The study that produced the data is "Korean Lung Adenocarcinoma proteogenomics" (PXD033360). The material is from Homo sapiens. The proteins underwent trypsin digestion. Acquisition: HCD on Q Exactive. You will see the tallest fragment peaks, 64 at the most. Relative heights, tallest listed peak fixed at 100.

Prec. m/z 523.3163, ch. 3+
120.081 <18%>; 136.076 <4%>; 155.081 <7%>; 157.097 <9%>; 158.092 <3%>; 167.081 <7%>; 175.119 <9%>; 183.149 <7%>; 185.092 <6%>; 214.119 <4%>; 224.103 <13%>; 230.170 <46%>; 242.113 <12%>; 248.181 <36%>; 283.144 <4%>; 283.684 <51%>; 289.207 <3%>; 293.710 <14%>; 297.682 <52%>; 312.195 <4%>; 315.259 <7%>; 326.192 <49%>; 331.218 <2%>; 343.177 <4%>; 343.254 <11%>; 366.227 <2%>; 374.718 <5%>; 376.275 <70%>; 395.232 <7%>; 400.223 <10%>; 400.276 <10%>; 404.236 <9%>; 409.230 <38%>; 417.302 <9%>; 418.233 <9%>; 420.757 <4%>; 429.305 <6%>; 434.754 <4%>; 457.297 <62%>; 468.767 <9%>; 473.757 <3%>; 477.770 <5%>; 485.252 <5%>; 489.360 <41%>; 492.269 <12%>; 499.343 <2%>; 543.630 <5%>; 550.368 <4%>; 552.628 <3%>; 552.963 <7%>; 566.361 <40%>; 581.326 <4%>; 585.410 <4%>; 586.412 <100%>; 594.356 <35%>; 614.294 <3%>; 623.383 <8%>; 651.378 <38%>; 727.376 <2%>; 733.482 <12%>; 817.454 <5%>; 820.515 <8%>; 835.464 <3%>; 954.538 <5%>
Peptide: (+229.16)-LGGHGPSFPLK(+229.16) - 99%
Formula: C68[13C]8H120N16[15N]2O17
Theoretical neutral mass: 1566.9288 Da
Precursor error: -1.1 ppm
Matched intensity: 75%
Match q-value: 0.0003
From protein: X-ray repair cross-complementing protein 5 (XRCC5, P13010)
Location: 185-195
Organism: Homo sapiens
Measured neutral mass: 1566.927 Da
Peak assignments: 120.081 [immonium F], 155.081 [int. GP], 157.097 [int. PS-CO], 167.081 [int. PS-H2O], 185.092 [int. PS], 224.103 [int. GPS-H2O], 230.170 [cleaved tag], 242.113 [int. GPS], 293.710 [y3++], 297.682 [b4++], 315.259 [a1+], 326.192 [b5++], 343.254 [b1+], 374.718 [b6++], 376.275 [y1+], 400.276 [b2+], 409.230 [b7-H2O++], 418.233 [b7++], 429.305 [a3+], 457.297 [b3+], 489.360 [y2+], 566.361 [a4+], 586.412 [y3+], 594.356 [b4+], 623.383 [a5+], 651.378 [b5+], 733.482 [y4+], 817.454 [b7-H2O+], 820.515 [y5+], 835.464 [b7+]